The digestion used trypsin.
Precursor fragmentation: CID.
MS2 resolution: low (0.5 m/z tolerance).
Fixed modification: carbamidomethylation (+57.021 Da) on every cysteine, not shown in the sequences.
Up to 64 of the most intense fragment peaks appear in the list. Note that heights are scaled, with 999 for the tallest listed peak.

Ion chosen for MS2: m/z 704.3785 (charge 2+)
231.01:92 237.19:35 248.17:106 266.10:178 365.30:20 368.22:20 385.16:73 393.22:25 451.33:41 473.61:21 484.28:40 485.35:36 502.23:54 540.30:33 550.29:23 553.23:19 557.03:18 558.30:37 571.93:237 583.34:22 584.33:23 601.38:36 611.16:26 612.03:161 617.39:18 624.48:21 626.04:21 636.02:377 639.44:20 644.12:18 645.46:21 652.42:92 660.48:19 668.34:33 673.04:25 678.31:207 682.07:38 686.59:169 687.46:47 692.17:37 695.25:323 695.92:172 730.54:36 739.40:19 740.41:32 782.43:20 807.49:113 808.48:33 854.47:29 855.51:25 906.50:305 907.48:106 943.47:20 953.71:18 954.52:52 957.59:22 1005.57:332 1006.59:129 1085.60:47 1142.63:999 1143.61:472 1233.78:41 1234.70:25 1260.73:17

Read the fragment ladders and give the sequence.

Converting the precursor at m/z 704.3785 (2+) to neutral mass gives 1406.742 Da.

From the C-terminus, the y series, with water plus one proton (19.018) as its origin:
y? 451.33: +432.31 = a gap of unknown composition
y? 550.29: +98.96 = V
y? 678.31: +128.02 = K/Q
y? 807.49: +129.18 = E
y? 906.50: +99.01 = V
y? 1005.57: +99.07 = V
y? 1142.63: +137.06 = H
Intact peptide (MH+) less the final y ion: 265.12 = a gap (could be H + K/Q, in either order)

In the b series, reading runs from the N-terminus and begins at a proton (1.007):
b2 266.10: +265.09 = a gap (could be H + K/Q, in either order)
b4 502.23: +236.13 = a gap (could be H + V, in either order)
b5 601.38: +99.15 = V
b6 730.54: +129.16 = E
b8 957.59: +227.05 = a gap (could be A + R, or K/Q + V, or L/I + N, in either order)
b10 1233.78: +276.19 = a gap (could be E + F, or E + M(+15.99), or L/I + Y, in either order)
Interval from the last b ion to the full peptide (MH+ less H2O): 155.96 = R

Putting the steps together: <gap 265.09>HVVE(K/Q)V<gap 276.19>R. This is not a full sequence.

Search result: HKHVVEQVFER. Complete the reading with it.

HK accounts for the 265.09 gap (calc. 265.154).
FE accounts for the 276.19 gap (calc. 276.111).
Total: 1406.742 Da calculated, 1406.742 Da from the precursor.

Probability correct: 0.99
Assigned peaks: y3 at 451.33; y4 at 550.29; y5 at 678.31; y6 at 807.49; y7 at 906.50; y8 at 1005.57; y9 at 1142.63; y9²⁺ at 571.93; y10²⁺ at 636.02; b2 at 266.10; b4 at 502.23; b5 at 601.38; b6 at 730.54; b8 at 957.59; b10 at 1233.78; b2-H2O at 248.17; b3-H2O at 385.16; b4-H2O at 484.28; b5-H2O at 583.34; b5-NH3 at 584.33; precursor-H2O²⁺ at 695.25; y6 M+1 at 808.48; y7 M+1 at 907.48; y8 M+1 at 1006.59; y9 M+1 at 1143.61; b10 M+1 at 1234.70